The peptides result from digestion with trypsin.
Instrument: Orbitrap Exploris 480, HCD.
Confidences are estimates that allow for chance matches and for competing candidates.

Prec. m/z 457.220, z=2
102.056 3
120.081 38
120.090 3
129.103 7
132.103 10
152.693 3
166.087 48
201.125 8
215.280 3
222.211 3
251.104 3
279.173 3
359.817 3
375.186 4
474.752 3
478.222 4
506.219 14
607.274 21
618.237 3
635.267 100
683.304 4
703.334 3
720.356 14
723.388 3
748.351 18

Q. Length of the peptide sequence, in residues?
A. Its length is 7 residues.

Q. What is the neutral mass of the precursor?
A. A neutral mass of 912.425 Da follows from (m/z − 1.00728) × 2.

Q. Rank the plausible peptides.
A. RSMMEIF
Posterior probability: 0.90

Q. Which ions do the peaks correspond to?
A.
b5 635.267
y1 166.087
imm. F 120.081
a5 607.274
b6 748.351
b4 506.219
a6 720.356
b3 375.186
b5-NH3 618.237
imm. E 102.056
y2 279.173

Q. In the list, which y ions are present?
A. y1 and y2.

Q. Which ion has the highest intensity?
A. m/z 635.267 = b5; the first 5 residues (RSMME), charge 1+.

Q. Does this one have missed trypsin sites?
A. 1 missed: after R1.